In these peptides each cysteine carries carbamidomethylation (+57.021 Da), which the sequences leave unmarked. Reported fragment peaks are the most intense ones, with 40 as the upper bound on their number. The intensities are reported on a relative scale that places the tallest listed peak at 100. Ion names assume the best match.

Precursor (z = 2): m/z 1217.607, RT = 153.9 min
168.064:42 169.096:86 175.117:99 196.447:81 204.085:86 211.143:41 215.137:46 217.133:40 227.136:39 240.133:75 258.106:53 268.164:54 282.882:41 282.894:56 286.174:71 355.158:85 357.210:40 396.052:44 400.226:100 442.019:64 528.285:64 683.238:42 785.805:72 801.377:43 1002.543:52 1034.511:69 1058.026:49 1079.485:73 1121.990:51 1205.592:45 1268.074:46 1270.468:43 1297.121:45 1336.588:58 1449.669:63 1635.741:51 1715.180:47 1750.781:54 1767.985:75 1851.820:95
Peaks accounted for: 175.117: y1, 400.226: y4, 528.285: y5, 801.377: y8, 1079.485: y10, 1336.588: y12, 1449.669: y13, 1635.741: y14, 1750.781: y15, 1851.820: y16, 286.174: b3, 268.164: b3-H2O
Peptide matches:
1) ALTLALTDWLQEFMSADQPGAR: 99%
Monoisotopic mass: 2433.1998 Da; Bond coverage: 11 of 21; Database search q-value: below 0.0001; Protein match: protein O-GlcNAcase (ogal, A0A671TJV9); Protein positions: 318-339

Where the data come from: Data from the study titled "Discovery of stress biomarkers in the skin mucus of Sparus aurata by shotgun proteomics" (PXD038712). Source organism: Sparus aurata. Sample conditions: material: skin mucus; treatment: hypoxia. Digestion protease: trypsin. The instrument used was Q Exactive.